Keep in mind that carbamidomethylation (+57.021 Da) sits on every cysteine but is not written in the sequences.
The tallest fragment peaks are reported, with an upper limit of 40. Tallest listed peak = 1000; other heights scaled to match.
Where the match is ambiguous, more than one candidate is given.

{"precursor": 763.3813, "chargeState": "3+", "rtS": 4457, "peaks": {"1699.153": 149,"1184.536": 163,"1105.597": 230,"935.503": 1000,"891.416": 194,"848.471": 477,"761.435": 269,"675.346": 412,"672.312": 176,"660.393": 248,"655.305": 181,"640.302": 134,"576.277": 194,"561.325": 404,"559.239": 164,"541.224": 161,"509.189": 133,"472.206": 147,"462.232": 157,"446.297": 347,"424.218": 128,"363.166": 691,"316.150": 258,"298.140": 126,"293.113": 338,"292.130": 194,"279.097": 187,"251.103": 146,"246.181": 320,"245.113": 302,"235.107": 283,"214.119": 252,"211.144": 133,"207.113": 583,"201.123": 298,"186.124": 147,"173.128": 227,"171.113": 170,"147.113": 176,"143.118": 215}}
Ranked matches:
1. AYQVNVTDYEAVSSTVDSIVK: 0.99
Modified residues: none | Elemental formula: C100H158N24O37 | Precursor error: +0.0 ppm | Bonds covered: 15 of 20 | From protein: Sorbose reductase SOU1 (MMYC01_209145, A0A175VQK4) | Protein's organism: Madurella mycetomatis | Residues whose order the peaks leave open: A1-Y2, T7-D8, Y9-E10, A11-V12, S18-I19
Peak assignments: 147.113 y1, 246.181 y2, 446.297 y4, 561.325 y5, 660.393 y6, 761.435 y7, 848.471 y8, 935.503 y9, 1105.597 y11, 235.107 b2, 363.166 b3, 462.232 b4, 576.277 b5, 675.346 b6, 891.416 b8, 207.113 a2, 143.118 int(AV-28), 171.113 int(AV), 173.128 int(VT-28), 186.124 int(VN-28), 201.123 int(VT), 214.119 int(VN), 251.103 int(DY-28), 279.097 int(DY), 292.130 int(YQ), 293.113 int(YE), 298.140 int(VTD-18), 316.150 int(VTD), 509.189 int(TDYE)

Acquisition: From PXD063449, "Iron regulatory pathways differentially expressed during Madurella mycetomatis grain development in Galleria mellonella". Sample source (organism): Madurella mycetomatis. The sample: strain: MM55; material: mycelia; treatment: iron limitation; time: 7 days; medium: iron-deplete yeast nitrogen base with glucose and glutamine, pH 6.5; extract: SDS lysate, FASP tryptic digest. The digesting enzyme was trypsin. The instrument in this experiment was Q Exactive; ions were fragmented by HCD.